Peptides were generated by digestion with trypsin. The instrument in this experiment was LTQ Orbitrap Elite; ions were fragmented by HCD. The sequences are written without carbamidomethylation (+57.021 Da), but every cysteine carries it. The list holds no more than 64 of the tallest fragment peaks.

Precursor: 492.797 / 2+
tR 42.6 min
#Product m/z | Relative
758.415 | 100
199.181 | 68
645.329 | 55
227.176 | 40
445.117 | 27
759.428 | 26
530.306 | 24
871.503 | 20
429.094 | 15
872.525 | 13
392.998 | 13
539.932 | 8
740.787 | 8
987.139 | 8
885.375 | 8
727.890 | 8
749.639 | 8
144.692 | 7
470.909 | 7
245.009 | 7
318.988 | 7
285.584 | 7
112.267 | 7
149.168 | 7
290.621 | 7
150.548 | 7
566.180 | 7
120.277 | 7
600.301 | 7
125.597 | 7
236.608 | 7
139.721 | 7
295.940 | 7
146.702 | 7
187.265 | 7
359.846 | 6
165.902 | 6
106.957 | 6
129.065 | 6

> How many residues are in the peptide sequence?
9 residues in total.

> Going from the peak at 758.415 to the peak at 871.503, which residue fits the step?
A difference of 113.088 is observed; it matches leucine or isoleucine (L/I), residue mass 113.084.

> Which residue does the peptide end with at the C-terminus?
Residue: glycine (G).

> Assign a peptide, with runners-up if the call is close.
LLLDALRNG, 99%

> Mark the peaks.
758.415 -> y7+ | 199.181 -> a2+ | 645.329 -> y6+ | 227.176 -> b2+ | 759.428 -> y7+ M+1 | 530.306 -> y5+ | 871.503 -> y8+

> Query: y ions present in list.
y5, y6, y7 and y8.